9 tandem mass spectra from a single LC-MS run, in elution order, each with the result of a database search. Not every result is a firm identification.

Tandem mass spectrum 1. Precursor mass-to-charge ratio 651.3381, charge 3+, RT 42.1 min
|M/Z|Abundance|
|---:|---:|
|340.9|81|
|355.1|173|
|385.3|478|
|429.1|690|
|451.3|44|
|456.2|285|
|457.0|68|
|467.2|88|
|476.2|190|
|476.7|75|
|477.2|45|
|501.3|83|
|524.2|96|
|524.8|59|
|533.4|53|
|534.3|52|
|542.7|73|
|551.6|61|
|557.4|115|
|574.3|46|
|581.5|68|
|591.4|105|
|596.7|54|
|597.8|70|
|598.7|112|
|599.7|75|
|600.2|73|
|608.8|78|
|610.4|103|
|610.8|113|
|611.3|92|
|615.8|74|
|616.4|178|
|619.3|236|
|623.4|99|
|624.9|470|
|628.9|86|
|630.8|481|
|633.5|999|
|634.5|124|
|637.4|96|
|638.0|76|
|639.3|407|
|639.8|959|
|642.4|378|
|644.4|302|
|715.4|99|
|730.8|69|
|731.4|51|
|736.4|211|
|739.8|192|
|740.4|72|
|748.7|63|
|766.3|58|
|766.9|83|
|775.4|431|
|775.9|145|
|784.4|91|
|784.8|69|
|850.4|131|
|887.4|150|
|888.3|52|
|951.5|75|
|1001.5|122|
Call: (tmtpro)-TASTANTNN(deam)GASTAPLR
Estimated confidence: very likely
Ions assigned: y3 (385.3) | y4 (456.2) | y4 iso1 (457.0) | y10^2 (501.3) | b8^2 (533.4) | y5 (557.4) | y12^2 (608.8) | b10-18^2 (610.4) | b10^2 (619.3) | a4 (637.4) | y6 (644.4) | y7 (715.4) | b5 (736.4) | b13-18^2 (739.8) | b14-18^2 (775.4) | b14^2 (784.4) | b6 (850.4) | y9 (887.4) | y9 iso1 (888.3) | b7 (951.5) | y10 (1001.5)

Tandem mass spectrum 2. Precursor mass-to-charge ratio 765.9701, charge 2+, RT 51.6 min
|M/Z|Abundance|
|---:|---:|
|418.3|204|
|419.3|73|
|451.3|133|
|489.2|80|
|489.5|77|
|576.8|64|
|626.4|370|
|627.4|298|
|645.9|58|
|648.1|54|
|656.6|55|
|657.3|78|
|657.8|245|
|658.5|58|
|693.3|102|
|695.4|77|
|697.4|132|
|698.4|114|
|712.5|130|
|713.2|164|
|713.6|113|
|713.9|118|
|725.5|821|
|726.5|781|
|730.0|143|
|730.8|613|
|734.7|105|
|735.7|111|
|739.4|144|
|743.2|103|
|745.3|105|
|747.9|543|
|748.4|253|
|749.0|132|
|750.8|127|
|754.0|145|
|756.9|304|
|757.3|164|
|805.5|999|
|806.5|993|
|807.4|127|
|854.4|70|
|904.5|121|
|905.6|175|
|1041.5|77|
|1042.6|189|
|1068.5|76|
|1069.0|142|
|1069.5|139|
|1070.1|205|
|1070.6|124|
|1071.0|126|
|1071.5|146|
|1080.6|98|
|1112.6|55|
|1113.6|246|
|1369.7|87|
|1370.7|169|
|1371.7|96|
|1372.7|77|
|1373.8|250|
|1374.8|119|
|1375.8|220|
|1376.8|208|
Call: (tmtpro)-LAHVPQEK(tmtpro) as its M+1 isotope
Estimated confidence: near certain
Ions assigned: b1 (418.3) | b1 iso1 (419.3) | y1 (451.3) | b2 (489.2) | b3 (626.4) | b4 (725.5) | parent-18^2 (756.9) | y4 (805.5) | y5 (904.5) | y6 (1041.5) | y7 (1112.6)

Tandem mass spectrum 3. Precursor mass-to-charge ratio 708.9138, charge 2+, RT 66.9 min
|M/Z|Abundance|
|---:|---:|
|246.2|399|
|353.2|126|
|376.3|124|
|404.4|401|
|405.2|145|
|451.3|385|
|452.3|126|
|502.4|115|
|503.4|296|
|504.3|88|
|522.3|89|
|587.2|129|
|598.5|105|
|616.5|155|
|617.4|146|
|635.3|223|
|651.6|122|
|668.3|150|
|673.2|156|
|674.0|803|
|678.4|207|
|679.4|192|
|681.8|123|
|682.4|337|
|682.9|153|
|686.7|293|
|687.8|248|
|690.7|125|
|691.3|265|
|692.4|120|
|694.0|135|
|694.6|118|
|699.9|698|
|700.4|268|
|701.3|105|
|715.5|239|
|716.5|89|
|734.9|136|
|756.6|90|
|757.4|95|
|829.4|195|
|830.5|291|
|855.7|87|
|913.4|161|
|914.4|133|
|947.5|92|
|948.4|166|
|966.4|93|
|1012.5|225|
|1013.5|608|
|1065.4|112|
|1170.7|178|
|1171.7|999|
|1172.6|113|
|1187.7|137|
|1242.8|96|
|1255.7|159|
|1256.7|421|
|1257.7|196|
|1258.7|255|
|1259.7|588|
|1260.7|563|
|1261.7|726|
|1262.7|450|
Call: (tmtpro)-VVLVNPEDAR as its M+1 isotope
Estimated confidence: near certain
Ions assigned: y2 (246.2) | a1 (376.3) | b1 (404.4) | b1 iso1 (405.2) | b2 (503.4) | b2 iso1 (504.3) | y5 (587.2) | b3 (616.5) | parent-18^2 (699.9) | y6 (701.3) | b4 (715.5) | b4 iso1 (716.5) | b5 (829.4) | y8 (913.4) | y9 (1012.5) | b8 (1170.7)

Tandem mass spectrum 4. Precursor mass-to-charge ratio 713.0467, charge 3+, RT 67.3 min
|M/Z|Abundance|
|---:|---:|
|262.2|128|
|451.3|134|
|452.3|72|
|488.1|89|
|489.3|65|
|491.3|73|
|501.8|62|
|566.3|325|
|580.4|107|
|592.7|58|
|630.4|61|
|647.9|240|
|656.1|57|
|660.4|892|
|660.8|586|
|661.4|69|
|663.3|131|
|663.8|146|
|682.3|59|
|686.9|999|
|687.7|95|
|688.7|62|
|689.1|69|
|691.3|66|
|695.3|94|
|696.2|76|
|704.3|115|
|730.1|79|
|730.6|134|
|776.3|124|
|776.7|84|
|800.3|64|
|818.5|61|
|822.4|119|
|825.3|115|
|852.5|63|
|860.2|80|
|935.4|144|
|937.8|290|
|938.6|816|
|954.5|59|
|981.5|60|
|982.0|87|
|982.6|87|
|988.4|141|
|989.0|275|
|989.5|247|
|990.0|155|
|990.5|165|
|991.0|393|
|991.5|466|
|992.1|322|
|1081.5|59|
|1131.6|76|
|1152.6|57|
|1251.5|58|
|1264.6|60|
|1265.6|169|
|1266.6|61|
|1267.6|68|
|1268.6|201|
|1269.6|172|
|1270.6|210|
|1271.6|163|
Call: (tmtpro)-EVATLC(cam)GGVMLGRPESR as its M+1 isotope
Estimated confidence: long shot
Ions assigned: y2 (262.2) | y4 (488.1) | b5 (818.5) | b13^2 (825.3) | b15^2 (937.8) | b16^2 (982.0)

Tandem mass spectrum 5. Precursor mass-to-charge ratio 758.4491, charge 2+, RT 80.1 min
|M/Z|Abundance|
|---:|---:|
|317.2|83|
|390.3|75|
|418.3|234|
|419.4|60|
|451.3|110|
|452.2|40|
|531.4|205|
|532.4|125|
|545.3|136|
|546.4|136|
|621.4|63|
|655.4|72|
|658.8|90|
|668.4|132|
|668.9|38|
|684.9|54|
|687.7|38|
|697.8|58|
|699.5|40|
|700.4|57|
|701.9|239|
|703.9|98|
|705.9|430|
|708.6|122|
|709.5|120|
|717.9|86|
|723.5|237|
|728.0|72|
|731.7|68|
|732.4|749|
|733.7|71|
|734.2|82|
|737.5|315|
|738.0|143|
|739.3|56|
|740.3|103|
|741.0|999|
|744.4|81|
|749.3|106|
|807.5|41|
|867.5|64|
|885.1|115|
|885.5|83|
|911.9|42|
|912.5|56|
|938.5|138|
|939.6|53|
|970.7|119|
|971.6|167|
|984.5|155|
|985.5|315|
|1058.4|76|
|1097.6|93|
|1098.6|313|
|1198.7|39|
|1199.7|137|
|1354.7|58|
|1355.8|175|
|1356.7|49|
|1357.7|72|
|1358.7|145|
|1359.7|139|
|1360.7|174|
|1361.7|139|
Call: (tmtpro)-ILPAVGDIDAAR as its M+1 isotope
Estimated confidence: likely
Ions assigned: y3 (317.2) | a1 (390.3) | b1 (418.3) | b1 iso1 (419.4) | b2 (531.4) | y5 (545.3) | b4 (699.5) | y7-17 (700.4) | b7 (970.7) | y10 (984.5) | y11 (1097.6) | b9 (1198.7)

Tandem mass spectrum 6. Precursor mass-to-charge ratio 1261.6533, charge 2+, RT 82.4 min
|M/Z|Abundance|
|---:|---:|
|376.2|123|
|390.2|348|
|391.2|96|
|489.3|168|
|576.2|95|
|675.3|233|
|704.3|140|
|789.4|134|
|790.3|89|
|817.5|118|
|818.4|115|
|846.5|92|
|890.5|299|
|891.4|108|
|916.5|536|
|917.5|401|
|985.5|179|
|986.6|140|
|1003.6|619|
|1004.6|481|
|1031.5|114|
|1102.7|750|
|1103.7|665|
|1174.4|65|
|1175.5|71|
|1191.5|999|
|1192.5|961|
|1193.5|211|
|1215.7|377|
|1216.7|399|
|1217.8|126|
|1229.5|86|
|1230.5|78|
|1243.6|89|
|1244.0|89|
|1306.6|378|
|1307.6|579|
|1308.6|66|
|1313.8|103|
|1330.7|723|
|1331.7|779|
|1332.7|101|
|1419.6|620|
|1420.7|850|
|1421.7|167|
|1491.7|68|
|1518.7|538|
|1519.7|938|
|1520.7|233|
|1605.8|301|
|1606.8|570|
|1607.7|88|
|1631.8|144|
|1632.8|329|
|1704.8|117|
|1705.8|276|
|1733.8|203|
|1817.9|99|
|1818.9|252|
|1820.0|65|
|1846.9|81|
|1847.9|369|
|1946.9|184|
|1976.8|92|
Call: (tmtpro)-ALGENTIVLDC(cam)DVLQADGGTR as its M+1 isotope
Estimated confidence: very likely
Ions assigned: b1 (376.2) | y4 (390.2) | y4 iso1 (391.2) | b2 (489.3) | y6 (576.2) | b4 (675.3) | y7 (704.3) | b5 (789.4) | b5 iso1 (790.3) | y8 (817.5) | b6 (890.5) | b6 iso1 (891.4) | y9 (916.5) | y9 iso1 (917.5) | b7-18 (985.5) | b7 (1003.6) | b7 iso1 (1004.6) | y10 (1031.5) | b8 (1102.7) | b8 iso1 (1103.7) | y11-17 (1174.4) | y11 (1191.5) | b9 (1215.7) | y12 (1306.6) | b10-17 (1313.8) | b10 (1330.7) | y13 (1419.6) | y14 (1518.7) | b12 (1605.8) | y15 (1631.8) | b13 (1704.8) | b14 (1817.9) | y17 (1846.9)

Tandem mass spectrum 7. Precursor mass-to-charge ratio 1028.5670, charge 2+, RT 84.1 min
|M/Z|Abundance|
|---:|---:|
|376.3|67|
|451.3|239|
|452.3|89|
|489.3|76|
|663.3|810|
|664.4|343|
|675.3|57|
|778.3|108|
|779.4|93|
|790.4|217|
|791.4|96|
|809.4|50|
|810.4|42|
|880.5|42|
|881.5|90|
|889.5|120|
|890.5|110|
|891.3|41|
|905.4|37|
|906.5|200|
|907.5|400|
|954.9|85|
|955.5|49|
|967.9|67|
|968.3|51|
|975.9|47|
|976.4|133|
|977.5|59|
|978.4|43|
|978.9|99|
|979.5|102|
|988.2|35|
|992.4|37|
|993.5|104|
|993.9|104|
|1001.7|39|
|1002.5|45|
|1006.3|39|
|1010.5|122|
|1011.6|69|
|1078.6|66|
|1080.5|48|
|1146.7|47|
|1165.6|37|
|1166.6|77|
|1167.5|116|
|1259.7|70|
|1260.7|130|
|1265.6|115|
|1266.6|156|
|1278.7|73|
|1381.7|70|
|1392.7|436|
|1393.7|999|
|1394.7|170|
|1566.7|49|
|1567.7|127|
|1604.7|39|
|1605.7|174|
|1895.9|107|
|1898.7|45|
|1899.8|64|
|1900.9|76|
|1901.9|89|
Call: (tmtpro)-AIWDVSTSIDPDK(tmtpro) as its M+1 isotope
Estimated confidence: near certain
Ions assigned: b1 (376.3) | y1 (451.3) | y1 iso1 (452.3) | b2 (489.3) | y3 (663.3) | y3 iso1 (664.4) | b3 (675.3) | y4 (778.3) | b4 (790.4) | b4 iso1 (791.4) | b5 (889.5) | b6 (976.4) | b6 iso1 (977.5) | b8-18 (1146.7) | y8 (1166.6) | b9-18 (1259.7) | b9-17 (1260.7) | y9 (1265.6) | b10 (1392.7) | y11 (1566.7) | b12 (1604.7)

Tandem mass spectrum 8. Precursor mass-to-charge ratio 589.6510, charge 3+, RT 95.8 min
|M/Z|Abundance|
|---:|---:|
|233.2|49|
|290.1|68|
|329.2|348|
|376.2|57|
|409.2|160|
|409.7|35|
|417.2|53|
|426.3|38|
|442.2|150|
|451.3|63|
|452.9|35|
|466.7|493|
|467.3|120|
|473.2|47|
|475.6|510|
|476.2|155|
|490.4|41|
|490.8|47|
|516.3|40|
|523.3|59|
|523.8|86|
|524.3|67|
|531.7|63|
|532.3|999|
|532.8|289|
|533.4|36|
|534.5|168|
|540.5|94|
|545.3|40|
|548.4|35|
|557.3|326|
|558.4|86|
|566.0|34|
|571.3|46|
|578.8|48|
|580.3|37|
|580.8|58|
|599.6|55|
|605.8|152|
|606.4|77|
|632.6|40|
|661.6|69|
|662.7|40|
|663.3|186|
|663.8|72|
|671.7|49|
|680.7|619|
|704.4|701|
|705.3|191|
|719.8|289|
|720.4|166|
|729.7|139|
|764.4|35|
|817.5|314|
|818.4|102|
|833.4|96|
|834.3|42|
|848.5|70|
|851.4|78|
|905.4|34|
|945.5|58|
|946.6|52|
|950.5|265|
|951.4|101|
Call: (tmtpro)-ASWDSVIFDLPGR
Estimated confidence: near certain
Ions assigned: y3 (329.2) | b1 (376.2) | y7^2 (409.2) | y4 (442.2) | b6-18^2 (466.7) | b6^2 (475.6) | b7^2 (532.3) | y5 (557.3) | y5 iso1 (558.4) | b8^2 (605.8) | b9^2 (663.3) | y6 (704.4) | y6 iso1 (705.3) | b10^2 (719.8) | b4 (764.4) | y7 (817.5) | y7 iso1 (818.4) | b5-18 (833.4) | b5-18 iso1 (834.3) | b5 (851.4) | b6 (950.5) | b6 iso1 (951.4)

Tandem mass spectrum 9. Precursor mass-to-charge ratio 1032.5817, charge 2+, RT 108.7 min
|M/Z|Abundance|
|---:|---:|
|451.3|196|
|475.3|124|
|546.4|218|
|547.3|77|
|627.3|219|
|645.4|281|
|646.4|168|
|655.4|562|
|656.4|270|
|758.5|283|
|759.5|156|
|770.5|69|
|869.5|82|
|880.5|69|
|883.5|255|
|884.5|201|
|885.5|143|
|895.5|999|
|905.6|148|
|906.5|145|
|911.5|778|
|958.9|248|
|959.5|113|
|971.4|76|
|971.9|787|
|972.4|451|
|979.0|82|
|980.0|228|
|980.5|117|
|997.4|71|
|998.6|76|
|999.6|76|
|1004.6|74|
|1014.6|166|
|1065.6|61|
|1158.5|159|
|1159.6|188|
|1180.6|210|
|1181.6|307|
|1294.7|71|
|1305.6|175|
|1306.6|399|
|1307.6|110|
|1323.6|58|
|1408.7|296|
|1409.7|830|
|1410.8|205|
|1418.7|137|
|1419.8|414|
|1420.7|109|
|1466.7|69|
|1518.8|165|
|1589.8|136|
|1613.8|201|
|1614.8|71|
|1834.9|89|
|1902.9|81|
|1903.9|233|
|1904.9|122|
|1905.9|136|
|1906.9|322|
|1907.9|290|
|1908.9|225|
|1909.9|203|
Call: (tmtpro)-GLAVLFC(cam)DLDGFK(tmtpro) as its M+1 isotope
Estimated confidence: near certain
Ions assigned: y1 (451.3) | b2 (475.3) | b3 (546.4) | b3 iso1 (547.3) | b4-18 (627.3) | b4 (645.4) | y3 (655.4) | y3 iso1 (656.4) | b5 (758.5) | b5 iso1 (759.5) | y4 (770.5) | y5 (883.5) | b6 (905.6) | y6-18 (980.5) | y6 (998.6) | b7 (1065.6) | y7 (1158.5) | b8 (1180.6) | y8 (1305.6) | b10 (1408.7) | y9 (1418.7)

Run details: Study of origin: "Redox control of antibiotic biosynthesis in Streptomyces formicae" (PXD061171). Species sampled: Streptomyces formicae. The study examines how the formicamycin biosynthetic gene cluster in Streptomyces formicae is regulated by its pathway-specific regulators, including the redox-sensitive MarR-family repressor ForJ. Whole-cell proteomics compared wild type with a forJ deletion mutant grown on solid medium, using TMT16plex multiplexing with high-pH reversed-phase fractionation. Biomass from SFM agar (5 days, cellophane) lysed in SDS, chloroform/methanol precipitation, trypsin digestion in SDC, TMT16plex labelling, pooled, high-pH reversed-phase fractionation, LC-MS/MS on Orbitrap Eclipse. Conditions of this sample: material: whole-cell biomass; medium: SFM agar; time: 5 days growth. Protease: trypsin. Fragmentation: CID; instrument: Orbitrap Eclipse. Fragment m/z values are accurate only to about 0.5.